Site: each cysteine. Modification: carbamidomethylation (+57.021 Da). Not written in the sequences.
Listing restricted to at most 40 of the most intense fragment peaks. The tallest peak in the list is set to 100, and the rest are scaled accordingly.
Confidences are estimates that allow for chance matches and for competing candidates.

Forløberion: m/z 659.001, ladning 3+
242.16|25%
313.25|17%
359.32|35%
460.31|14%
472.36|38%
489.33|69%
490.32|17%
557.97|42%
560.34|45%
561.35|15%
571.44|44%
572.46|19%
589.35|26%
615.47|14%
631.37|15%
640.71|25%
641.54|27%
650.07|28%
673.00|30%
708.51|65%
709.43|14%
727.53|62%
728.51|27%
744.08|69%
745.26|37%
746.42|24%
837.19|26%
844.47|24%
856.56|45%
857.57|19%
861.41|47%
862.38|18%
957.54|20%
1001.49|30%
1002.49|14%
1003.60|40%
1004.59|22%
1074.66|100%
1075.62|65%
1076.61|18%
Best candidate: IAISQLDM[Oxidation]LLDDAAWQR (prob. 90%)
Formula: C86H139N23O28S
Calculated mass: 1973.9881 Da
Share of listed intensity explained: 42%
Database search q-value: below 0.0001
Observed mass: 1973.981 Da
Residues whose order the peaks leave open: I1-L9, Q16-R17
Peak annotations: 489.33 y3 | 560.34 y4 | 631.37 y5 | 861.41 y7 | 1001.49 b9 | 557.97 b10 2+ | 615.47 b11 2+ | 673.00 b12 2+ | 708.51 b13 2+ | 744.08 b14 2+ | 837.19 b15 2+ | 844.47 y7-NH3 | 957.54 y8-NH3 | 490.32 y3 iso1 | 561.35 y4 iso1 | 862.38 y7 iso1 | 1002.49 b9 iso1

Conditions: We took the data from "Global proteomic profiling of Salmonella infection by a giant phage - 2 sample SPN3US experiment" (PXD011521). For digestion, trypsin was used. Acquired on LTQ Orbitrap Velos. The fragment scans are low resolution (about ±0.5 m/z).